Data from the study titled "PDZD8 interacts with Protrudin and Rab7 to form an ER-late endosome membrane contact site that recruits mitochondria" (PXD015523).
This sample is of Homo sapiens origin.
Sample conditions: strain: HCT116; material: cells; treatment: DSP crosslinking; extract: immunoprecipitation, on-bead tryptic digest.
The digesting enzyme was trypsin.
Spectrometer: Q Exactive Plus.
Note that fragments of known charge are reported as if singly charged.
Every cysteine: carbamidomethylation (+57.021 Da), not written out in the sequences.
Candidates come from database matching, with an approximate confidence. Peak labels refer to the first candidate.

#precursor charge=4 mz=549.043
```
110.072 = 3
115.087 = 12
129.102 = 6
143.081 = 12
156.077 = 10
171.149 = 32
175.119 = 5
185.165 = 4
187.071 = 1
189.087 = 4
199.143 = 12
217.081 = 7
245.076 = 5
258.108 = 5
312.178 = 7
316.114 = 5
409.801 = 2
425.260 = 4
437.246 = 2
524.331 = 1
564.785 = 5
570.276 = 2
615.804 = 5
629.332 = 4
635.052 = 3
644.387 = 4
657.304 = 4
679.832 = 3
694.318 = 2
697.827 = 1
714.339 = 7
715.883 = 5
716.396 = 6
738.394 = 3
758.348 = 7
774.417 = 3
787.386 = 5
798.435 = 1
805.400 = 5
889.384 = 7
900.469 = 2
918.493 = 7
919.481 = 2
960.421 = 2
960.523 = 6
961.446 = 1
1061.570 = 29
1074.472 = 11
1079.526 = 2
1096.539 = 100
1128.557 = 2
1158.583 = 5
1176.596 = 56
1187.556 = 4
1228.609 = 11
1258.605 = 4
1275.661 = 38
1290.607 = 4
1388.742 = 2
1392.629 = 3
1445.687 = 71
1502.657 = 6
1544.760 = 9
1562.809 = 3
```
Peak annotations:
175.12	y(1)
437.25	y(8)^2
629.33	y(12)-H2O^2
738.39	y(14)^2
774.42	y(7)
787.39	b(8)-H2O
805.40	b(8)
900.47	b(9)-H2O
918.49	b(9)
960.52	y(9)
1061.57	y(10)
1158.58	y(11)-H2O
1176.60	y(11)
1275.66	y(12)
1388.74	y(13)
1562.81	y(15)
Peptide: KVSQSTSSLVDTSVSATSRPR
Confidence in the match: 0.99
Mods: none
Monoisotopic mass: 2192.1397 Da
Matched intensity: 29%
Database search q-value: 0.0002
Species: Homo sapiens